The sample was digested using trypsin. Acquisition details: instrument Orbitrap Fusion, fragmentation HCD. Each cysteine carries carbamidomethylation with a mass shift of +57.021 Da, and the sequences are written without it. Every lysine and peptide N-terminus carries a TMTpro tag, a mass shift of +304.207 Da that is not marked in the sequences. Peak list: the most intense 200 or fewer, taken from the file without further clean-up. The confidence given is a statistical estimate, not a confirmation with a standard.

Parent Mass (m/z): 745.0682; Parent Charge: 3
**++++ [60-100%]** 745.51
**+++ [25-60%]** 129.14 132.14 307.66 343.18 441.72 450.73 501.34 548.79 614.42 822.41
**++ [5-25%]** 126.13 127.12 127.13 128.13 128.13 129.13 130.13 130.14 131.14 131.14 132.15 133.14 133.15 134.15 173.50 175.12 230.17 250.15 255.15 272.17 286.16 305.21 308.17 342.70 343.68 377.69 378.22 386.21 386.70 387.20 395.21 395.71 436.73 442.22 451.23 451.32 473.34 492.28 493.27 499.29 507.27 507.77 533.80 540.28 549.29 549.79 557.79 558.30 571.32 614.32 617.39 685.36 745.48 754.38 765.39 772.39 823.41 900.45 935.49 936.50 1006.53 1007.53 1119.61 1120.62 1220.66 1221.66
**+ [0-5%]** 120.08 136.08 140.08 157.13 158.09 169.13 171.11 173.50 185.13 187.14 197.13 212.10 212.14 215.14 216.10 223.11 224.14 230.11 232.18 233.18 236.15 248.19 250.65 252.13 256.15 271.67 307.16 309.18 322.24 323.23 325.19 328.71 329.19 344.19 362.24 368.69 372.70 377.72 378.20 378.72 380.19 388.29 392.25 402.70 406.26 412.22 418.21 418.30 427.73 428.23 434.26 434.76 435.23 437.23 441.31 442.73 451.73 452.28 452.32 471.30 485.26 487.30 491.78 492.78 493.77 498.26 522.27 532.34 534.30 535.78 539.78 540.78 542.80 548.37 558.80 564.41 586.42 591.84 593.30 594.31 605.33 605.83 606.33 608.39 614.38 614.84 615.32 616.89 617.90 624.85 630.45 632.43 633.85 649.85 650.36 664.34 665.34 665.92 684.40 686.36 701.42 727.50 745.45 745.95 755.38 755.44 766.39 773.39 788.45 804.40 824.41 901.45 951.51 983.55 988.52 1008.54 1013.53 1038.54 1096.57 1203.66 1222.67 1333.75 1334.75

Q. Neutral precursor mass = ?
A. The expression (m/z − 1.00728) × 3 evaluates to 2232.183 Da.

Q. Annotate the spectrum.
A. 175.12 is y1, 272.17 is y2, 435.23 is y3, 522.27 is y4, 593.30 is y5, 664.34 is y6, 765.39 is y7, 822.41 is y8, 935.49 is y9, 1006.53 is y10, 1119.61 is y11, 1220.66 is y12, 1333.75 is y13, 362.24 is b1, 499.29 is b2, 250.15 is b2(2+), 614.32 is b3, 307.66 is b3(2+), 685.36 is b4, 343.18 is b4(2+), 772.39 is b5, 386.70 is b5(2+), 900.45 is b6, 450.73 is b6(2+), 1013.53 is b7, 507.27 is b7(2+), 557.79 is b8(2+), 649.85 is b10(2+), 158.09 is y1-NH3, 255.15 is y2-NH3, 418.21 is y3-NH3, 804.40 is y8-H2O, 402.70 is y8-H2O(2+), 988.52 is y10-H2O, 754.38 is b5-H2O, 377.69 is b5-H2O(2+), 441.72 is b6-H2O(2+), 498.26 is b7-H2O(2+), 1096.57 is b8-H2O, 548.79 is b8-H2O(2+), 605.33 is b9-H2O(2+), 471.30 is a2, 157.13 is internal-LA-CO, 171.11 is internal-LG, 185.13 is internal-LA, 187.14 is internal-IT-CO, 197.13 is internal-IT-H2O, 212.10 is internal-GTA-H2O, 215.14 is internal-IT, 216.10 is internal-SQ, 230.11 is internal-GTA, 136.08 is immonium Y, 305.21 is whole tag, 126.13 is reporter, 127.12 is reporter, 127.13 is reporter, 128.13 is reporter, 128.13 is reporter, 129.13 is reporter, 129.14 is reporter, 130.13 is reporter, 130.14 is reporter, 131.14 is reporter, 131.14 is reporter, 132.14 is reporter, 132.15 is reporter, 133.14 is reporter, 133.15 is reporter, 134.15 is reporter, 250.65 is b2(2+) isotope, 256.15 is y2-NH3 isotope, 308.17 is b3(2+) isotope, 343.68 is b4(2+) isotope, 344.19 is b4(2+) 2nd isotope, 378.20 is b5-H2O(2+) isotope, 387.20 is b5(2+) isotope, 442.22 is b6-H2O(2+) isotope, 442.73 is b6-H2O(2+) 2nd isotope, 451.23 is b6(2+) isotope, 451.73 is b6(2+) 2nd isotope, 507.77 is b7(2+) isotope, 549.29 is b8-H2O(2+) isotope, 549.79 is b8-H2O(2+) 2nd isotope, 558.30 is b8(2+) isotope, 558.80 is b8(2+) 2nd isotope, 594.31 is y5 isotope, 605.83 is b9-H2O(2+) isotope, 650.36 is b10(2+) isotope, 665.34 is y6 isotope, 686.36 is b4 isotope, 755.38 is b5-H2O isotope, 766.39 is y7 isotope, 773.39 is b5 isotope, 823.41 is y8 isotope, 824.41 is y8 2nd isotope, 901.45 is b6 isotope, 936.50 is y9 isotope, 1007.53 is y10 isotope, 1008.54 is y10 2nd isotope, 1120.62 is y11 isotope, 1221.66 is y12 isotope, 1222.67 is y12 2nd isotope, 1334.75 is y13 isotope

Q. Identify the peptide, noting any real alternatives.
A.
1. GHDASQITLALGTAASYPR, probability 0.99

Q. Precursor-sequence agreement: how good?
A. m/z calculated: 745.0681. Resulting error: +0.2 ppm.

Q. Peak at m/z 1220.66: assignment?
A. The peak at m/z 1220.66 belongs to y12, i.e. the last 12 residues (TLALGTAASYPR), charge 1+.

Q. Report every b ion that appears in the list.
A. b1, b2, b3, b4, b5, b6, b7, b8 and b10.